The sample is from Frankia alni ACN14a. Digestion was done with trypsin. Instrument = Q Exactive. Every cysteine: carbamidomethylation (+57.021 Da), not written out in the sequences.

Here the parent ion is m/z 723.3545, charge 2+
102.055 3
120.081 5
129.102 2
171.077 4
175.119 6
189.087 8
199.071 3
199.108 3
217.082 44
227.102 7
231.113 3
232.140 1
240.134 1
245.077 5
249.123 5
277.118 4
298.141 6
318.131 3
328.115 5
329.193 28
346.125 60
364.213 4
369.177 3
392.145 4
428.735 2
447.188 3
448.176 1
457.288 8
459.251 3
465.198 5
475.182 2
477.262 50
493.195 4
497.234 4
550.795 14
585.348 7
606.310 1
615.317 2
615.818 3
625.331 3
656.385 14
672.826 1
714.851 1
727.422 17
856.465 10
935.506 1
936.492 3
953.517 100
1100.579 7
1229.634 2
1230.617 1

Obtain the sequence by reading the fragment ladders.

Precursor record: m/z 723.3545 | charge 2+ | neutral mass 1444.694 Da.

With water plus a proton (19.018) as the starting point, the y ladder from the C-terminus reads:
y1 175.119: +156.101 = R
y2 232.140: +57.021 = G
y3 329.193: +97.053 = P
y4 457.288: +128.095 = K
y5 585.348: +128.060 = Q
y6 656.385: +71.037 = A
y7 727.422: +71.037 = A
y8 856.465: +129.043 = E
y9 953.517: +97.052 = P
y10 1100.579: +147.062 = F
y11 1229.634: +129.055 = E
Subtract the last y ion from the whole peptide (MH+): 216.07 = a gap consistent with D + T, or E + S

b fragments, read from the N-terminus, starting with one proton (1.007):
b2 217.082: +216.075 = a gap consistent with D + T, or E + S
b3 346.125: +129.043 = E
b4 493.195: +147.070 = F

What the steps support is [gap 216.075]EFPEAAQKPGR; they leave the rest open.

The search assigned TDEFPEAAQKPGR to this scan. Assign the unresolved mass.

Gap 216.075 -> TD (216.075)
The whole peptide comes to 1444.695 Da, against 1444.694 measured.

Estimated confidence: high, 99%
Interpreted peaks:
- 102.06: E immonium
- 120.08: F immonium
- 175.12: y1
- 189.09: a2
- 199.07: b2-H2O
- 199.11: int. PE-CO
- 217.08: b2
- 227.10: int. PE
- 232.14: y2
- 245.08: int. DE
- 249.12: int. EF-CO
- 277.12: int. EF
- 298.14: int. PEA
- 318.13: a3
- 328.12: b3-H2O
- 329.19: y3
- 346.13: b3
- 364.21: y7^2
- 369.18: int. PEAA
- 392.15: int. DEF
- 428.74: y8^2
- 457.29: y4
- 465.20: a4
- 475.18: b4-H2O
- 477.26: y9^2
- 493.20: b4
- 497.23: int. PEAAQ
- 550.80: y10^2
- 585.35: y5
- 606.31: y11-H2O^2
- 615.32: y11^2
- 615.82: y11^2 M+1
- 625.33: int. PEAAQK
- 656.39: y6
- 672.83: y12^2
- 727.42: y7
- 856.47: y8
- 935.51: y9-H2O
- 936.49: y9-NH3
- 953.52: y9
- 1100.58: y10
- 1229.63: y11